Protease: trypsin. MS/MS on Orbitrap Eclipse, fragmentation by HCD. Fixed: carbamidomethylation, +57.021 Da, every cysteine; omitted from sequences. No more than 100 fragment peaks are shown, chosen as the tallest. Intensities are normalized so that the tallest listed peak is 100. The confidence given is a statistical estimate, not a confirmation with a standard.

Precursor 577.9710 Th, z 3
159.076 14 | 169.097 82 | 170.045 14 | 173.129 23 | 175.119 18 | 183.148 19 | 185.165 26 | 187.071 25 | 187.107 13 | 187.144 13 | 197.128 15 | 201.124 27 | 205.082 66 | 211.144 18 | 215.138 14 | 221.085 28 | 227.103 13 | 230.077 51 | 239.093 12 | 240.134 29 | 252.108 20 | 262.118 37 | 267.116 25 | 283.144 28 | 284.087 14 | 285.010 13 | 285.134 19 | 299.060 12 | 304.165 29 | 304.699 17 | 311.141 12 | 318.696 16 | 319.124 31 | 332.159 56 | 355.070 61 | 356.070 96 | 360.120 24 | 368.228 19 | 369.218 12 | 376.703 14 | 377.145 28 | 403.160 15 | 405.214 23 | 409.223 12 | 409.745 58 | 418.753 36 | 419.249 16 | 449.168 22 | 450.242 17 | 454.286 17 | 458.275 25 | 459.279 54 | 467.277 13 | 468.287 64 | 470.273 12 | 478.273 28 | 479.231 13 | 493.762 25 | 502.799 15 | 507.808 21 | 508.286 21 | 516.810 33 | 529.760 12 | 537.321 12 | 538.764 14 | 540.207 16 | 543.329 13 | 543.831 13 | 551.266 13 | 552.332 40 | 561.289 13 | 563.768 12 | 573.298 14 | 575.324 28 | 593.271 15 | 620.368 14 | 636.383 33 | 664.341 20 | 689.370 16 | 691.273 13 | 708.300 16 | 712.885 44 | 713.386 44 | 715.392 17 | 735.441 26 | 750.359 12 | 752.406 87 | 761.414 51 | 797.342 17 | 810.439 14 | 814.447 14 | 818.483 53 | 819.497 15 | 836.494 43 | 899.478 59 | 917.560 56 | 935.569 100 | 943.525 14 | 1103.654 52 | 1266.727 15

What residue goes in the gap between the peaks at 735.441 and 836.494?
Measured gap 101.053 versus residue mass 101.048: a match to threonine (T).

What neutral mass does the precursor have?
Take the m/z, subtract 1.00728, multiply what remains by 3, and you get 1730.891 Da.

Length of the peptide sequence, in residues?
16 residues long.

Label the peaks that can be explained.
205.082 y2, 319.124 y3, 797.342 y7, 537.321 b5, 636.383 b6, 318.696 b6 2+, 735.441 b7, 368.228 b7 2+, 836.494 b8, 418.753 b8 2+, 935.569 b9, 468.287 b9 2+, 516.810 b10 2+, 1103.654 b11, 552.332 b11 2+, 1266.727 b12, 187.071 y2-H2O, 449.168 y4-NH3, 211.144 b2-NH3, 818.483 b8-H2O, 409.745 b8-H2O 2+, 917.560 b9-H2O, 459.279 b9-H2O 2+, 507.808 b10-H2O 2+, 543.329 b11-H2O 2+, 332.159 int. PAY, 377.145 int. FND, 479.231 int. PAYF, 540.207 int. YFND, 593.271 int. PAYFN, 708.300 int. PAYFND, 543.831 b11-H2O 2+ M+1

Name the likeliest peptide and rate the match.
KVTHAVVTVPAYFNDA
Estimated probability: 0.99